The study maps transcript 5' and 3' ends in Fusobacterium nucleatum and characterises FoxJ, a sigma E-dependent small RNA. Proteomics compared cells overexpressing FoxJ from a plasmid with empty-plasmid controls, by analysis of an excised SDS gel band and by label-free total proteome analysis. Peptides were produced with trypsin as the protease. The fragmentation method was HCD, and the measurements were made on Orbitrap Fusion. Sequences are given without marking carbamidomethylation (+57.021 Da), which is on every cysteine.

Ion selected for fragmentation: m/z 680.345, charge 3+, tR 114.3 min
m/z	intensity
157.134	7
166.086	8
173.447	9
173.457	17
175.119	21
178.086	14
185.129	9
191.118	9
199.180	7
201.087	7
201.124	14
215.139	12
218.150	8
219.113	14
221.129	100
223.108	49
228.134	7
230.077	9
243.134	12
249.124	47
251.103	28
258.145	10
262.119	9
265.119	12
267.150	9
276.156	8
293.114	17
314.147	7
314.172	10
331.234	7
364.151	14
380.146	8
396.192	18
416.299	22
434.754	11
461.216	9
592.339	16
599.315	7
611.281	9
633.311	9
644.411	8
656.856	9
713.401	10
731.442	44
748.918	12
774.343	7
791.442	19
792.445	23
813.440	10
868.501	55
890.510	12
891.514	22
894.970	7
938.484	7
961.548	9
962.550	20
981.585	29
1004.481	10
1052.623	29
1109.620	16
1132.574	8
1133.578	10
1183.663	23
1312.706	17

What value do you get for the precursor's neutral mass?
2038.013 Da, from (m/z − 1.00728) × 3.

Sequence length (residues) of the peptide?
17 residues long.

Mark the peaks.
175.119 [y(1) +R]; 416.299 [y(3) +IK]; 644.411 [y(5) +LD]; 731.442 [y(6) +S]; 868.501 [y(7) +H]; 434.754 [y(7) 2+]; 981.585 [y(8) +L]; 1052.623 [y(9) +A]; 1183.663 [y(10) +M]; 592.339 [y(10) 2+]; 1312.706 [y(11) +E]; 656.856 [y(11) 2+]; 713.401 [y(12) 2+ +L]; 748.918 [y(13) 2+ +A]; 813.440 [y(14) 2+ +E]; 894.970 [y(15) 2+ +Y]; 938.484 [y(16) 2+ +S]; 251.103 [b(2) +YS]; 223.108 [a(2)]; 314.172 [internal-EAL]; 364.151 [internal-YEA]; 380.146 [internal-SYE]

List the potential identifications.
1) YSYEALEMALHSLDIKR (0.99)

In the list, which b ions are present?
b2.

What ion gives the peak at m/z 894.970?
The peak at m/z 894.970 comes from y(15) 2+, that is, the last 15 residues (YEALEMALHSLDIKR), charge 2+.